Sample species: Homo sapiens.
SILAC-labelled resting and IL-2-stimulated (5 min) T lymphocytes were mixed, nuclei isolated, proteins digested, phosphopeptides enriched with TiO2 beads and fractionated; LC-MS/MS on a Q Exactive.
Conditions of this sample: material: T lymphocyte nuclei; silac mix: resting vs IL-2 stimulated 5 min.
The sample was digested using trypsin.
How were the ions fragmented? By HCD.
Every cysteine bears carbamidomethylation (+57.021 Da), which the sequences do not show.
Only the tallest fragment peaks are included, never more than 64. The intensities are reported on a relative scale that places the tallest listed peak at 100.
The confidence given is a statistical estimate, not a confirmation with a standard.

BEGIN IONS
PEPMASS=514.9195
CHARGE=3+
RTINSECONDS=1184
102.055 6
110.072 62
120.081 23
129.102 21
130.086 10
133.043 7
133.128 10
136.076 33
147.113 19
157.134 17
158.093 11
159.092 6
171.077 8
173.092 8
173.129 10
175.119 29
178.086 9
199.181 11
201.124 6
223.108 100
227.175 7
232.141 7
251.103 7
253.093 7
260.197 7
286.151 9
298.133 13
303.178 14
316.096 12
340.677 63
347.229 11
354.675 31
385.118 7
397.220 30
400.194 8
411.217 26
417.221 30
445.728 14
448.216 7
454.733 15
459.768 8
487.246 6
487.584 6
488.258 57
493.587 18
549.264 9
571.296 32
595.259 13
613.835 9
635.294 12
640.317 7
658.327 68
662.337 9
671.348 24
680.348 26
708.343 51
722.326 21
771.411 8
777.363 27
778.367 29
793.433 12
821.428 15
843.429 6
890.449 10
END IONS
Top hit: HDREGLLSM(ox)ANAGR 0.99
Mods: oxidation on M9 | Chemical formula: C61H103N23O22S | Error: -0.1 ppm | Share of listed intensity explained: 51% | Cleavages seen: 10 of 13 | Measured neutral mass: 1541.737 Da
Fragment assignments: 175.119 [y1]; 232.141 [y2]; 303.178 [y3]; 417.221 [y4]; 488.258 [y5]; 635.294 [y6]; 722.326 [y7]; 253.093 [b2]; 595.259 [b5]; 298.133 [b5^2]; 708.343 [b6]; 354.675 [b6^2]; 821.428 [b7]; 411.217 [b7^2]; 454.733 [b8^2]; 158.093 [y1-17]; 286.151 [y3-17]; 400.194 [y4-17]; 571.296 [y6-64]; 658.327 [y7-64]; 771.411 [y8-64]; 890.449 [b8-18]; 445.728 [b8-18^2]; 680.348 [a6]; 793.433 [a7]; 493.587 [p-64^3]; 102.055 [imm(E)]; 110.072 [imm(H)]